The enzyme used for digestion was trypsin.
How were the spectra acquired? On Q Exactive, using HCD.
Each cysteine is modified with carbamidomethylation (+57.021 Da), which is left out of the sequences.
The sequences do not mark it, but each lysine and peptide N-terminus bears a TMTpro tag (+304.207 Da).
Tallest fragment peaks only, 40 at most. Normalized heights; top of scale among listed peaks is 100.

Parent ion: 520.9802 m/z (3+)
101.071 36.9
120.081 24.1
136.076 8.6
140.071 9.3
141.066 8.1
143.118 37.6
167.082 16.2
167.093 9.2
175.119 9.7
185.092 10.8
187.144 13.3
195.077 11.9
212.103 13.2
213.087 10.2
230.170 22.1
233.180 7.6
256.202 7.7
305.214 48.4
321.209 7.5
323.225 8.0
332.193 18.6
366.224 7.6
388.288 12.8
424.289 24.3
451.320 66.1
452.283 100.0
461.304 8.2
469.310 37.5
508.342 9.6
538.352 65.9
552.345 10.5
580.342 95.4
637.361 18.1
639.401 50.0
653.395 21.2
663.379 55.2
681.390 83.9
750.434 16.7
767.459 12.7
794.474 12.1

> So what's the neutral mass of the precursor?
Result 1559.919 Da; calc: (m/z − 1.00728) × 3.

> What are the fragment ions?
y1 +K = 451.32, y2 +S = 538.35, y3 +T = 639.40, y4 +Q = 767.46, b1 +F = 452.28, b2 +Q = 580.34, b3 +T = 681.39, b4 +L = 794.47, y4-NH3 = 750.43, b3-H2O = 663.38, a1 = 424.29, a2 = 552.35, a3 = 653.40, Imm-Q = 101.07, Imm-F = 120.08, tag ion = 305.21

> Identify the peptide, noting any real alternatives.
{"FQTLQTSK": 0.99}